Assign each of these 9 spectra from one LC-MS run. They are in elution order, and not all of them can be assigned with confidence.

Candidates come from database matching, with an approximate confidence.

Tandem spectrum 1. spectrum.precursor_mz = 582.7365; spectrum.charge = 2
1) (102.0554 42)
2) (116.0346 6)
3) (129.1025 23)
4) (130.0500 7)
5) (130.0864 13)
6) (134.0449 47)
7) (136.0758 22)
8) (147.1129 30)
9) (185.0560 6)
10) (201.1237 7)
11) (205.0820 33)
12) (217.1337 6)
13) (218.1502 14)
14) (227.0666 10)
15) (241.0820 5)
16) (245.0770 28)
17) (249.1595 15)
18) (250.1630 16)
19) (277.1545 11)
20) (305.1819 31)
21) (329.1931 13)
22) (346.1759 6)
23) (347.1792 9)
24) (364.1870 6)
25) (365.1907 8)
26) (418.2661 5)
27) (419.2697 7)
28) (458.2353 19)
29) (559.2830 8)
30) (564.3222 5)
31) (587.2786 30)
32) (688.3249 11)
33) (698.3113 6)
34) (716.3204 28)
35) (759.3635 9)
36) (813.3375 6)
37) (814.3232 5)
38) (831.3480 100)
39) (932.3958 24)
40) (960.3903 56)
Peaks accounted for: 134.0449 y1 +D | 205.0820 y2 +A | 329.1931 b3 +RTA | 458.2353 b4 +E | 587.2786 b5 +E | 716.3204 b6 +E | 831.3480 b7 +D | 960.3903 b8 +E | 116.0346 y1-H2O | 698.3113 b6-H2O | 813.3375 b7-H2O | 814.3232 b7-NH3 | 559.2830 a5 | 688.3249 a6 | 932.3958 a8 | 227.0666 internal ED-H2O | 245.0770 internal ED | 102.0554 imm. E
Likeliest peptide: RTAEEEDEAD
Match confidence: almost certain
Also possible: -
Error: +0.5 ppm | Observed mass: 1163.458 Da

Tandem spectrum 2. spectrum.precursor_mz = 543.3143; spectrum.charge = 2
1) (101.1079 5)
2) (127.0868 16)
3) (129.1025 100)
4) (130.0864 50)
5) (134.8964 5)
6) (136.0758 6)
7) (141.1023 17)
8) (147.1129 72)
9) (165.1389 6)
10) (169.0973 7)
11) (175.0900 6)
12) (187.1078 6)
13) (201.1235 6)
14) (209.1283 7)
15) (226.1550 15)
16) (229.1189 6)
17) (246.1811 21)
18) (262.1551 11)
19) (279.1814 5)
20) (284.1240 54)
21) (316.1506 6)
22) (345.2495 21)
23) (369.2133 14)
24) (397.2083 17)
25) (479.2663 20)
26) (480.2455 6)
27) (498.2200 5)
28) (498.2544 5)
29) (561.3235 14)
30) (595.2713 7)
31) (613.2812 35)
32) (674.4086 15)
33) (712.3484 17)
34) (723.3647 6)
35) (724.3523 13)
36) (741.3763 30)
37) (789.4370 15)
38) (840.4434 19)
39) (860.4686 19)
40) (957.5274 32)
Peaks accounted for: 147.1129 y1 +K | 246.1811 y2 +V | 345.2495 y3 +V | 561.3235 y5 +TD | 674.4086 y6 +I | 789.4370 y7 +D | 860.4686 y8 +A | 957.5274 y9 +P | 479.2663 y9 2+ | 226.1550 b2 +KP | 741.3763 b7 | 840.4434 b8 +V | 129.1025 y1-H2O | 130.0864 y1-NH3 | 209.1283 b2-NH3 | 279.1814 b3-H2O | 723.3647 b7-H2O | 724.3523 b7-NH3 | 101.1079 a1 | 141.1023 internal PA-CO | 169.0973 internal PA | 201.1235 internal DI-CO | 229.1189 internal DI | 284.1240 internal PAD | 316.1506 internal TDV | 397.2083 internal PADI | 498.2544 internal PADIT | 613.2812 internal PADITD
Likeliest peptide: KPADITDVVK
Match confidence: almost certain
Also possible: -
Error: +1.1 ppm | Observed mass: 1084.614 Da

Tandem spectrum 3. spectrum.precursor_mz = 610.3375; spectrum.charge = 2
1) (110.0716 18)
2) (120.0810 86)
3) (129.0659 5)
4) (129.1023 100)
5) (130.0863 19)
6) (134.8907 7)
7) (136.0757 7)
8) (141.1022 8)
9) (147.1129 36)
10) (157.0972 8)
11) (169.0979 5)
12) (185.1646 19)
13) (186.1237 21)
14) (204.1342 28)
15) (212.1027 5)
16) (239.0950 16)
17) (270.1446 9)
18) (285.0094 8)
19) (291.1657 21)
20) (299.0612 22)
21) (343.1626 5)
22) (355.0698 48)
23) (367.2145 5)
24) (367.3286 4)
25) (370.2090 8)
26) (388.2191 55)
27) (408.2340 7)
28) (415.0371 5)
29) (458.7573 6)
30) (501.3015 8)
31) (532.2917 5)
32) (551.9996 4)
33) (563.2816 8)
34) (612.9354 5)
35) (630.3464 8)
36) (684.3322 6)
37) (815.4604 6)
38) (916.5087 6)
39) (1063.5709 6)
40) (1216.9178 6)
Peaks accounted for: 147.1129 y1 +K | 204.1342 y2 +G | 291.1657 y3 +S | 388.2191 y4 +P | 501.3015 y5 +L | 630.3464 y6 +E | 815.4604 y7 +K[Carbamidomethyl] | 408.2340 y7 2+ | 916.5087 y8 +T | 458.7573 y8 2+ | 1063.5709 y9 +F | 532.2917 y9 2+ | 157.0972 b2 +GV | 130.0863 y1-NH3 | 186.1237 y2-H2O | 370.2090 y4-H2O | 129.1023 a2 | 563.2816 internal FTK[Carbamidomethyl]E | 120.0810 imm. F
Likeliest peptide: GVFTK[Carbamidomethyl]ELPSGK
Match confidence: more likely than not
Also possible: -
Observed mass: 1218.660 Da

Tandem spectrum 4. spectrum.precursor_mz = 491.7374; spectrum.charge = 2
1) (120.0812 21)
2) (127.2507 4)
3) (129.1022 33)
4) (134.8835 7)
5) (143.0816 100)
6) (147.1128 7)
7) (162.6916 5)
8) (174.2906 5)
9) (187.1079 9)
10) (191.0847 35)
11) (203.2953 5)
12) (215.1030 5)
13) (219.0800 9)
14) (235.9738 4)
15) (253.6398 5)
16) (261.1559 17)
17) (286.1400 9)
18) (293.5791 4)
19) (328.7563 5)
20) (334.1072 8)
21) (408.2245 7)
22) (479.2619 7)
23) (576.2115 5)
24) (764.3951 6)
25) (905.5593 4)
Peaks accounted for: 147.1128 y1 +K | 261.1559 y2 +N | 408.2245 y3 +F | 479.2619 y4 +A | 764.3951 y7 +DVA | 219.0800 b2 +SM | 334.1072 b3 +D | 129.1022 y1-H2O | 191.0847 a2 | 286.1400 internal DVA | 120.0812 imm. F
Likeliest peptide: SMDVAAFNK
Match confidence: almost certain
Also possible: -
Error: +1.3 ppm | Observed mass: 981.460 Da

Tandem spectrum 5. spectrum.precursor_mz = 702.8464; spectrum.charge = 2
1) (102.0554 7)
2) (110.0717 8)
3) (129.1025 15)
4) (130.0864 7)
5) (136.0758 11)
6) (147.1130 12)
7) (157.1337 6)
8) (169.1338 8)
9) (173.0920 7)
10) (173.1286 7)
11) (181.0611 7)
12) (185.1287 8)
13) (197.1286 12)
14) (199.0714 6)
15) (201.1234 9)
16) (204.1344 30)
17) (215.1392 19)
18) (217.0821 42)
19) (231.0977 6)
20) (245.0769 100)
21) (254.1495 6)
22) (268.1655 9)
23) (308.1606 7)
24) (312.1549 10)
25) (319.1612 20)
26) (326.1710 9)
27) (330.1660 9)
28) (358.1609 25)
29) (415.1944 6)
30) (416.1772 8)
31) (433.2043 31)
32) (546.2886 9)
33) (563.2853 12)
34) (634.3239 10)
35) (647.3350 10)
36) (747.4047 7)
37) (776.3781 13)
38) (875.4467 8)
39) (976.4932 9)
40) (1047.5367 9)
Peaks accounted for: 147.1130 y1 +K | 204.1344 y2 +G | 319.1612 y3 +N[Deamidated] | 433.2043 y4 +N | 546.2886 y5 +I | 647.3350 y6 +T | 776.3781 y7 +E | 875.4467 y8 +V | 976.4932 y9 +T | 1047.5367 y10 +A | 245.0769 b2 +DE | 358.1609 b3 +I | 129.1025 y1-H2O | 130.0864 y1-NH3 | 415.1944 y4-H2O | 416.1772 y4-NH3 | 217.0821 a2 | 330.1660 a3 | 157.1337 internal IA-CO | 173.0920 internal AT | 173.1286 internal TV-CO | 185.1287 internal IA | 197.1286 internal TI-H2O | 201.1234 internal TV | 215.1392 internal TI | 231.0977 internal ET | 102.0554 imm. E
Likeliest peptide: DEIATVETINN[Deamidated]GK
Match confidence: almost certain
Also possible: -
Error: +0.2 ppm | Observed mass: 1403.678 Da

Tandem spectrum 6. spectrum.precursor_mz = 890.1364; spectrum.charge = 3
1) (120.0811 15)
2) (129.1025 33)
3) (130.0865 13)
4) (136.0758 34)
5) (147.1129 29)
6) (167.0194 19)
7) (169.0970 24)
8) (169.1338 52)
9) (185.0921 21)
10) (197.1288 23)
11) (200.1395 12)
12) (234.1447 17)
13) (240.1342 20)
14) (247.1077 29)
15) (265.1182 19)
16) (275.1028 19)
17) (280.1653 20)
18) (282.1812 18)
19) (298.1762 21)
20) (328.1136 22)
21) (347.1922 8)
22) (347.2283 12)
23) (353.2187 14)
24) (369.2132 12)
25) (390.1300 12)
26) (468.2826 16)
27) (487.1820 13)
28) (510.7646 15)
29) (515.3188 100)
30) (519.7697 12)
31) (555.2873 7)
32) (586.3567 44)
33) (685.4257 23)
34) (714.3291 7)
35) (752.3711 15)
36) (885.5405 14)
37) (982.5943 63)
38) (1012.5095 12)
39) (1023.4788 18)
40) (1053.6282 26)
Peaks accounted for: 147.1129 y1 +K | 234.1447 y2 +S | 347.2283 y3 +L | 515.3188 y5 +PA | 586.3567 y6 +A | 685.4257 y7 +V | 885.5405 y9 +SL | 982.5943 y10 +P | 1053.6282 y11 +A | 129.1025 y1-H2O | 130.0865 y1-NH3 | 275.1028 b2-H2O | 390.1300 b3-H2O | 487.1820 b4-H2O | 714.3291 b13-H2O 2+ | 265.1182 a2 | 169.0970 internal AP | 169.1338 internal PV-CO | 185.0921 internal PS | 197.1288 internal PV | 240.1342 internal APA | 280.1653 internal PSL-H2O | 282.1812 internal PAL | 298.1762 internal PSL | 353.2187 internal APAL | 369.2132 internal APSL | 468.2826 internal PSLVA | 136.0758 imm. Y
Likeliest peptide: EYDPVAARQGQETAVAPSLVAPALSK
Match confidence: highly likely
Also possible: -
Error: +0.2 ppm | Observed mass: 2667.387 Da

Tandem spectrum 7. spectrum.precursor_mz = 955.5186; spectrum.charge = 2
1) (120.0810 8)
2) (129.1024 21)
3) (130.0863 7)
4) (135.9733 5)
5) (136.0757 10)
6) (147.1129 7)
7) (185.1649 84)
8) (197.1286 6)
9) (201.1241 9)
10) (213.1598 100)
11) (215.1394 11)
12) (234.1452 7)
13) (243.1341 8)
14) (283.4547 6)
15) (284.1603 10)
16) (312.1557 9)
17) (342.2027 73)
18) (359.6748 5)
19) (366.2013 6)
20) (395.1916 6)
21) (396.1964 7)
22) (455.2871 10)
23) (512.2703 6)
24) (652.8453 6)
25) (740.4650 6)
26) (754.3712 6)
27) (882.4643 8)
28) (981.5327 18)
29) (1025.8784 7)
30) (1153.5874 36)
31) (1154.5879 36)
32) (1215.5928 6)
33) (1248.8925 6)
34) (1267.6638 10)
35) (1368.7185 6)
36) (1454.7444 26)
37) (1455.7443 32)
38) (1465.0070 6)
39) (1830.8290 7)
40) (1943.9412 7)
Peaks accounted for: 147.1129 y1 +K | 234.1452 y2 +S | 882.4643 y7 | 981.5327 y8 +V | 1153.5874 y10 +GD | 1454.7444 y13 +STI | 213.1598 b2 +LV | 342.2027 b3 +E | 455.2871 b4 +I | 129.1024 y1-H2O | 130.0863 y1-NH3 | 185.1649 a2 | 197.1286 internal TI-H2O | 201.1241 internal IS | 215.1394 internal TI | 243.1341 internal EI | 136.0757 imm. Y | 1154.5879 y10 M+1 | 1455.7443 y13 M+1
Likeliest peptide: LVEISTIGDVTYERVSK picked at isotope +1
Match confidence: almost certain
Also possible: -
Observed mass: 1909.023 Da (M+1 peak)

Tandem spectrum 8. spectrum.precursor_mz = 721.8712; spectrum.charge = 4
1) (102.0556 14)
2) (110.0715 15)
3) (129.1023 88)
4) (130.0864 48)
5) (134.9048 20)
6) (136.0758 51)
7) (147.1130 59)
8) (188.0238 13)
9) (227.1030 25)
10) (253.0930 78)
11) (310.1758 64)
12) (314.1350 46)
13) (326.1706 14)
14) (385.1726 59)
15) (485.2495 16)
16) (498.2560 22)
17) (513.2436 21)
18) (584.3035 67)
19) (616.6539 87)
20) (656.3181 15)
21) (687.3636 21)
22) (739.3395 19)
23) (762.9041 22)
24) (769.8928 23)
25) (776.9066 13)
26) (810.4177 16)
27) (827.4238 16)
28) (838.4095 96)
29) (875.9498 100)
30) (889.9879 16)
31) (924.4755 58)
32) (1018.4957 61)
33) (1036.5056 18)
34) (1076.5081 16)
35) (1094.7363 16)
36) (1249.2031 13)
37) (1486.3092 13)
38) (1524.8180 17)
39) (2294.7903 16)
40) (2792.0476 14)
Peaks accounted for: 147.1130 y1 +K | 310.1758 y2 +Y | 762.9041 y14 2+ | 827.4238 y15 2+ +E | 875.9498 y16 2+ +P | 584.3035 y16 3+ | 924.4755 y17 2+ +P | 616.6539 y17 3+ | 513.2436 b4 | 739.3395 b6 +PE | 838.4095 b7 +V | 1036.5056 b9 +PT | 129.1023 y1-H2O | 130.0864 y1-NH3 | 1018.4957 b9-H2O | 485.2495 a4 | 810.4177 a7 | 227.1030 internal PE | 253.0930 internal DH | 314.1350 internal PES | 326.1706 internal PEV | 385.1726 internal PESA | 102.0556 imm. E | 110.0715 imm. H | 136.0758 imm. Y
Likeliest peptide: LFDHPEVPTPPESASVSRLTQGEVYK picked at isotope +1
Match confidence: highly likely
Also possible: -
Observed mass: 2883.456 Da (M+1 peak)

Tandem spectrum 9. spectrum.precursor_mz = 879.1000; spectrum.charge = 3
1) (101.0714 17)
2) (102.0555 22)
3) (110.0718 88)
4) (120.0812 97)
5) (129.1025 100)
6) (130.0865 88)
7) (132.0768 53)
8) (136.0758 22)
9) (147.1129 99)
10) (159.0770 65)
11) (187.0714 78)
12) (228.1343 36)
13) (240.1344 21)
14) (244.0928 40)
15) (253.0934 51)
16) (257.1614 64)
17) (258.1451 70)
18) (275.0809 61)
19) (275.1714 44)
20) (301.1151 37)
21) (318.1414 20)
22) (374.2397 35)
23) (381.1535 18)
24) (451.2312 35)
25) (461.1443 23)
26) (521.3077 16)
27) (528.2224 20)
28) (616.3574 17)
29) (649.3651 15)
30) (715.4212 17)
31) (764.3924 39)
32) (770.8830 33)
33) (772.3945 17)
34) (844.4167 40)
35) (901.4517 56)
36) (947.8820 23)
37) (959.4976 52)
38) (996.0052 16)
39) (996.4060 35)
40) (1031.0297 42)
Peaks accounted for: 147.1129 y1 +K | 275.1714 y2 +Q | 374.2397 y3 +V | 521.3077 y4 +F | 649.3651 y5 +Q | 764.3924 y6 +D | 901.4517 y7 +H | 451.2312 y7 2+ | 959.4976 y16 2+ | 187.0714 b2 +GE | 301.1151 b3 +N | 461.1443 b4 +C[Carbamidomethyl] | 129.1025 y1-H2O | 130.0865 y1-NH3 | 257.1614 y2-H2O | 258.1451 y2-NH3 | 844.4167 y14-NH3 2+ | 159.0770 a2 | 228.1343 internal VQ | 244.0928 internal EN | 253.0934 internal HD | 275.0809 internal NC[Carbamidomethyl] | 381.1535 internal HDQ | 528.2224 internal HDQF | 101.0714 imm. Q | 102.0555 imm. E | 110.0718 imm. H | 120.0812 imm. F
Likeliest peptide: GENC[Carbamidomethyl]IAAGRLFVEDSIHDQFVQK picked at isotope +2
Match confidence: almost certain
Also possible: -
Observed mass: 2634.278 Da (M+2 peak)

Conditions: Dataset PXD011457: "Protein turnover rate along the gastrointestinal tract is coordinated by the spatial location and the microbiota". The biological source of the sample is Mus musculus. Conditions of this sample: treatment: germ-free. Cleaved with trypsin. MS2 fragmentation method: HCD.